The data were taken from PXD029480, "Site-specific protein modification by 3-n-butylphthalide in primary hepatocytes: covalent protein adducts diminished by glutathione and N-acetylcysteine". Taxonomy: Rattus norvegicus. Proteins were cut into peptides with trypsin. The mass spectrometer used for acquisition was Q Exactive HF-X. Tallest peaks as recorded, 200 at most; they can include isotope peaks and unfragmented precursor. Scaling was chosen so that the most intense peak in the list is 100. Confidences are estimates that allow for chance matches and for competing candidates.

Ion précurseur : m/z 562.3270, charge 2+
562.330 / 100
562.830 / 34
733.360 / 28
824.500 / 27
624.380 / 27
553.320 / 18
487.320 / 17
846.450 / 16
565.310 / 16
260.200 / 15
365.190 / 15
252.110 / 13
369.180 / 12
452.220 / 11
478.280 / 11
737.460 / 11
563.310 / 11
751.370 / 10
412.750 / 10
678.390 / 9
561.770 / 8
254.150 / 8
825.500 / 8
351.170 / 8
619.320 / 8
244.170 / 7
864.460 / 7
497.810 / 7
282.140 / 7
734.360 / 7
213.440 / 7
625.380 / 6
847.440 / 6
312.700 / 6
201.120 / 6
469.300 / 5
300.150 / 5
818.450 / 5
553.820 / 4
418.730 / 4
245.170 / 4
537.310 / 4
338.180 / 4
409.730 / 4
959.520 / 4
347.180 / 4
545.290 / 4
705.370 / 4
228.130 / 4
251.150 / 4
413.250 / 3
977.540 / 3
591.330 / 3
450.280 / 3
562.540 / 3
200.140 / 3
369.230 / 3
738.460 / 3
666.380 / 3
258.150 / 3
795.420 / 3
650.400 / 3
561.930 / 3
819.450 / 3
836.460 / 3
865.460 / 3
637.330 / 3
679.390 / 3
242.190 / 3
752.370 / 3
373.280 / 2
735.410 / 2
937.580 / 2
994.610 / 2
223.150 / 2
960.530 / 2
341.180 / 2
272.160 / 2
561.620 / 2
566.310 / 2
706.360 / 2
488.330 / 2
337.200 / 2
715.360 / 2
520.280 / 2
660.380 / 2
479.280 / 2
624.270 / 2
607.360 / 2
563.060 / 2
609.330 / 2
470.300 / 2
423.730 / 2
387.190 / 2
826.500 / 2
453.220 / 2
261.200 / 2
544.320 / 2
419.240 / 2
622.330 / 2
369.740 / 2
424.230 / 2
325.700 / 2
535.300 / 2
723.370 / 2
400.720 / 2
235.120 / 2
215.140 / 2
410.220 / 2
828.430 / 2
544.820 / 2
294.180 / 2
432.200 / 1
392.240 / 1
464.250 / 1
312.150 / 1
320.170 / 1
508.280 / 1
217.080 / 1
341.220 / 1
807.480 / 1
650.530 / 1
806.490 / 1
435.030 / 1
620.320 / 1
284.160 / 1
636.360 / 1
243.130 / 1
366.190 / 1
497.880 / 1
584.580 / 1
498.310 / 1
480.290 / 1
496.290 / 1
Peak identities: 260.20 = y2+ +LK, 373.28 = y3+ +I, 487.32 = y4+ +N, 624.38 = y5+ +H, 312.70 = y5++, 737.46 = y6+ +L, 369.23 = y6++, 824.50 = y7+ +S, 412.75 = y7++, 937.58 = y8+ +L, 469.30 = y8++, 994.61 = y9+ +G, 497.81 = y9++, 300.15 = b3+ +EGL, 387.19 = b4+ +S, 637.33 = b6+ +LH, 751.37 = b7+ +N, 864.46 = b8+ +I, 977.54 = b9+ +L, 607.36 = y5-NH3+, 806.49 = y7-H2O+, 807.48 = y7-NH3+, 282.14 = b3-H2O+, 369.18 = b4-H2O+, 619.32 = b6-H2O+, 733.36 = b7-H2O+, 846.45 = b8-H2O+, 847.44 = b8-NH3+, 423.73 = b8-H2O++, 959.52 = b9-H2O+, 272.16 = a3+, 609.33 = a6+, 836.46 = a8+, 553.32 = p-H2O++, 562.33 = p++, 251.15 = int. LH, 252.11 = int. HN, 320.17 = int. SLH-H2O, 338.18 = int. SLH, 341.22 = int. NIL, 365.19 = int. LHN, 478.28 = int. LHNI, 366.19 = int. LHN iso1, 413.25 = y7++ iso1, 424.23 = b8-H2O++ iso1, 479.28 = int. LHNI iso1, 498.31 = y9++ iso1, 553.82 = p-H2O++ iso1, 562.83 = p++ iso1, 620.32 = b6-H2O+ iso1, 625.38 = y5+ iso1, 734.36 = b7-H2O+ iso1, 738.46 = y6+ iso1, 752.37 = b7+ iso1, 825.50 = y7+ iso1, 826.50 = y7+ iso2, 865.46 = b8+ iso1, 960.53 = b9-H2O+ iso1
Proposed peptide: EGLSLHNILK [99%]
Mods: none; Mass error: -0.2 ppm; Explained intensity: 68%; Bonds covered: 9 of 9; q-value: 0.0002; Protein match: UDP-glucose:glycoprotein glucosyltransferase 1 (Uggt1, Q9JLA3); Position in protein: 430-439; Observed mass: 1122.639 Da; Specificity: one end was not made by the enzyme; Stretches of unproven order: none